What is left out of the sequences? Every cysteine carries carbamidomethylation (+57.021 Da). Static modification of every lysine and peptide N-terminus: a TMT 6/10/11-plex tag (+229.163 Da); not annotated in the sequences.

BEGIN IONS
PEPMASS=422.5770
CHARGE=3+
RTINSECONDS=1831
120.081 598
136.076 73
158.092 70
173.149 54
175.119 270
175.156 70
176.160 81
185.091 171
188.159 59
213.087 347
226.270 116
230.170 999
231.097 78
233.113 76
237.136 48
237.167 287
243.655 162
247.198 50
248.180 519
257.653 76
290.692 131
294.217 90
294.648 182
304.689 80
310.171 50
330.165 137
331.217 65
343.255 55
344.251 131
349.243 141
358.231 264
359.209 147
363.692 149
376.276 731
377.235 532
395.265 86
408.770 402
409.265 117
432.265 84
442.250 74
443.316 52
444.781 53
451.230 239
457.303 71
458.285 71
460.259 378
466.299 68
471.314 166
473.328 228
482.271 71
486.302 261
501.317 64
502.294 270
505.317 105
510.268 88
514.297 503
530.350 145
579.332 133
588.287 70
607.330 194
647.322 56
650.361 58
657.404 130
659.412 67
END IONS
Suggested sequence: ETFEGPK
ID confidence: 0.98
Calculated mass: 1264.7069 Da | Error: +1.8 ppm | Explained intensity: 36% | Backbone bonds with an ion: 6 of 6 | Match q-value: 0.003 | Observed mass: 1264.709 Da | Residues the ladder does not order: none
Annotated peaks: 120.08: imm(F) | 230.17: whole tag | 237.17: y2 2+ | 331.22: a1 | 359.21: b1 | 376.28: y1 | 432.27: a2 | 442.25: b2-H2O | 460.26: b2 | 473.33: y2 | 530.35: y3 | 579.33: a3 | 607.33: b3

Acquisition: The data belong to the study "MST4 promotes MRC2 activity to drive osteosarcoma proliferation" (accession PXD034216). Species: Homo sapiens. Recorded for this sample: strain: SaOS-2; material: osteosarcoma cells; tmt mix: MST4 overexpression and empty vector control, three replicates each. The proteins had been digested by trypsin. Data were collected with HCD fragmentation on Orbitrap Fusion.